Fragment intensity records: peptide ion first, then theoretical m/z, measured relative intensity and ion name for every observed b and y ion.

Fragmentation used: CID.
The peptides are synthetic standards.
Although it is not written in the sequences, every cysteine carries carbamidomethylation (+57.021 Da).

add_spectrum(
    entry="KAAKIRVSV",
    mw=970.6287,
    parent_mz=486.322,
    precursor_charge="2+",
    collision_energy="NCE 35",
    ions=[
    (854.557, 1, "b(8)"),
    (843.541, 49, "y(8)"),
    (772.504, 47, "y(7)"),
    (701.467, 16, "y(6)"),
    (668.457, 2, "b(6)"),
    (573.372, 30, "y(5)"),
    (512.355, 3, "b(5)"),
    (460.288, 13, "y(4)"),
    (427.782, 29, "b(8)++"),
    (422.274, 100, "y(8)++"),
    (399.271, 10, "b(4)"),
    (386.756, 14, "y(7)++"),
    (384.266, 9, "b(7)++"),
    (351.237, 4, "y(6)++"),
    (334.732, 4, "b(6)++"),
    (271.176, 4, "b(3)"),
    (230.648, 10, "y(4)++"),
    (205.118, 3, "y(2)"),
    (200.139, 7, "b(2)")
]
)

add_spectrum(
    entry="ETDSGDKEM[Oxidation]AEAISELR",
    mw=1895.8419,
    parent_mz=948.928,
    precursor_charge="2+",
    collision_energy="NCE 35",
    ions=[
    (1722.737, 6, "b(16)"),
    (1609.653, 6, "b(15)"),
    (1480.611, 3, "b(14)"),
    (1393.579, 9, "b(13)"),
    (1292.651, 22, "y(11)"),
    (1280.495, 6, "b(12)"),
    (1209.458, 9, "b(11)"),
    (1164.557, 25, "y(10)"),
    (1080.415, 6, "b(10)"),
    (1035.514, 19, "y(9)"),
    (1009.378, 6, "b(9)"),
    (888.479, 28, "y(8)"),
    (884.407, 28, "y(16)++"),
    (862.342, 19, "b(8)"),
    (861.872, 6, "b(16)++"),
    (833.883, 28, "y(15)++"),
    (817.441, 22, "y(7)"),
    (776.370, 100, "y(14)++"),
    (733.300, 12, "b(7)"),
    (732.854, 6, "y(13)++"),
    (704.343, 6, "y(12)++"),
    (697.293, 6, "b(13)++"),
    (688.399, 44, "y(6)"),
    (646.829, 12, "y(11)++"),
    (617.362, 22, "y(5)"),
    (605.205, 9, "b(6)"),
    (582.782, 3, "y(10)++"),
    (518.261, 6, "y(9)++"),
    (505.193, 9, "b(9)++"),
    (504.278, 38, "y(4)"),
    (417.246, 3, "y(3)"),
    (288.203, 9, "y(2)")
]
)

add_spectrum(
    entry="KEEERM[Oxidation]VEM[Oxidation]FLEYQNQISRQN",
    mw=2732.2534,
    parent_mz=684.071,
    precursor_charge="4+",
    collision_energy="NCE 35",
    ions=[
    (1115.511, 3, "b(17)++"),
    (1058.969, 51, "b(16)++"),
    (994.940, 8, "b(15)++"),
    (987.497, 1, "y(8)"),
    (937.919, 64, "b(14)++"),
    (873.889, 36, "b(13)++"),
    (859.438, 17, "y(7)"),
    (843.899, 4, "y(13)++"),
    (826.046, 44, "y(19)+++"),
    (825.054, 12, "b(19)+++"),
    (819.367, 33, "b(6)"),
    (792.358, 79, "b(12)++"),
    (773.021, 13, "b(18)+++"),
    (744.010, 73, "b(17)+++"),
    (727.836, 12, "b(11)++"),
    (706.315, 51, "b(16)+++"),
    (672.331, 4, "b(5)"),
    (671.294, 17, "b(10)++"),
    (663.629, 18, "b(15)+++"),
    (640.305, 3, "y(10)++"),
    (625.615, 15, "b(14)+++"),
    (617.337, 62, "y(5)"),
    (597.760, 4, "b(9)++"),
    (582.929, 10, "b(13)+++"),
    (575.784, 4, "y(9)++"),
    (528.574, 5, "b(12)+++"),
    (524.242, 1, "b(8)++"),
    (504.252, 100, "y(4)"),
    (494.252, 1, "y(8)++"),
    (485.560, 5, "b(11)+++"),
    (430.223, 8, "y(7)++"),
    (417.220, 13, "y(3)"),
    (373.201, 3, "y(6)++"),
    (309.172, 4, "y(5)++"),
    (261.119, 3, "y(2)")
]
)

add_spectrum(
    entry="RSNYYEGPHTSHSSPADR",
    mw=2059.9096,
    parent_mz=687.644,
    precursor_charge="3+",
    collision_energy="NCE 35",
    ions=[
    (1292.565, 2, "b(11)"),
    (1205.533, 2, "b(10)"),
    (1191.550, 2, "y(11)"),
    (1104.486, 8, "b(9)"),
    (1094.497, 6, "y(10)"),
    (967.427, 5, "b(8)"),
    (957.438, 21, "y(9)"),
    (952.912, 13, "y(17)++"),
    (943.906, 100, "b(17)++"),
    (909.396, 6, "y(16)++"),
    (886.393, 4, "b(16)++"),
    (870.374, 15, "b(7)"),
    (856.391, 36, "y(8)"),
    (852.374, 1, "y(15)++"),
    (813.353, 73, "b(6)"),
    (802.348, 10, "b(14)++"),
    (770.842, 19, "y(14)++"),
    (769.359, 29, "y(7)"),
    (758.832, 12, "b(13)++"),
    (715.316, 17, "b(12)++"),
    (646.786, 24, "b(11)++"),
    (632.300, 53, "y(6)"),
    (624.789, 70, "y(12)++"),
    (603.270, 23, "b(10)++"),
    (596.279, 17, "y(11)++"),
    (552.747, 39, "b(9)++"),
    (547.752, 5, "y(10)++"),
    (545.268, 27, "y(5)"),
    (521.247, 5, "b(4)"),
    (484.217, 3, "b(8)++"),
    (479.223, 7, "y(9)++"),
    (458.236, 21, "y(4)"),
    (428.699, 5, "y(8)++"),
    (385.183, 5, "y(7)++"),
    (361.183, 3, "y(3)"),
    (358.183, 2, "b(3)"),
    (290.146, 1, "y(2)"),
    (273.138, 2, "y(5)++"),
    (244.140, 6, "b(2)"),
    (229.622, 2, "y(4)++")
]
)

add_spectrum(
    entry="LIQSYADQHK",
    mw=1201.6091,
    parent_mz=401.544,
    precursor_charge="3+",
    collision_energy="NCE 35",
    ions=[
    (598.294, 1, "y(5)"),
    (545.270, 17, "y(9)++"),
    (527.257, 2, "y(4)"),
    (488.728, 100, "y(8)++"),
    (424.698, 6, "y(7)++"),
    (355.234, 2, "b(3)"),
    (227.175, 15, "b(2)")
]
)

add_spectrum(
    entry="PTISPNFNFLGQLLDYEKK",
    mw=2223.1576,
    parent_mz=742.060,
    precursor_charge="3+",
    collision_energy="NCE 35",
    ions=[
    (1316.663, 1, "b(12)"),
    (1206.673, 3, "y(10)"),
    (1131.583, 1, "b(10)"),
    (1093.589, 10, "y(9)"),
    (1064.060, 28, "y(18)++"),
    (1036.567, 2, "y(8)"),
    (1018.499, 5, "b(9)"),
    (1013.536, 100, "y(17)++"),
    (956.994, 91, "y(16)++"),
    (913.478, 33, "y(15)++"),
    (908.509, 4, "y(7)"),
    (871.431, 4, "b(8)"),
    (864.951, 3, "y(14)++"),
    (795.425, 7, "y(6)"),
    (757.388, 2, "b(7)"),
    (682.341, 6, "y(5)"),
    (677.374, 2, "y(11)++"),
    (610.320, 4, "b(6)"),
    (603.840, 2, "y(10)++"),
    (567.314, 10, "y(4)"),
    (547.298, 3, "y(9)++"),
    (399.224, 6, "b(4)"),
    (312.192, 2, "b(3)"),
    (275.208, 3, "y(2)")
]
)

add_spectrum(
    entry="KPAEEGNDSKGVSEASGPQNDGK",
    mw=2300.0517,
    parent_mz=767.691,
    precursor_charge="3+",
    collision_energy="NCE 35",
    ions=[
    (1460.698, 2, "y(15)"),
    (1428.660, 1, "b(14)"),
    (1245.571, 24, "y(13)"),
    (1212.585, 4, "b(12)"),
    (1188.549, 4, "y(12)"),
    (1113.517, 1, "b(11)"),
    (1089.481, 65, "y(11)"),
    (1086.986, 65, "y(22)++"),
    (1077.980, 21, "b(22)++"),
    (1056.496, 15, "b(10)"),
    (1049.470, 51, "b(21)++"),
    (1038.459, 34, "y(21)++"),
    (1002.449, 35, "y(10)"),
    (991.956, 5, "b(20)++"),
    (938.419, 9, "y(19)++"),
    (928.401, 26, "b(9)"),
    (873.406, 51, "y(9)"),
    (870.905, 4, "b(18)++"),
    (841.369, 50, "b(8)"),
    (822.379, 15, "b(17)++"),
    (802.369, 67, "y(8)"),
    (793.868, 15, "b(16)++"),
    (788.366, 3, "y(16)++"),
    (750.352, 74, "b(15)++"),
    (730.852, 100, "y(15)++"),
    (726.342, 7, "b(7)"),
    (715.337, 65, "y(7)"),
    (687.336, 5, "y(14)++"),
    (658.315, 26, "y(6)"),
    (650.312, 14, "b(13)++"),
    (623.289, 9, "y(13)++"),
    (606.796, 36, "b(12)++"),
    (557.262, 11, "b(11)++"),
    (555.277, 12, "b(5)"),
    (545.244, 3, "y(11)++"),
    (528.751, 3, "b(10)++"),
    (501.728, 4, "y(10)++"),
    (433.204, 8, "y(4)"),
    (426.235, 7, "b(4)"),
    (319.161, 1, "y(3)"),
    (297.192, 1, "b(3)"),
    (226.155, 6, "b(2)")
]
)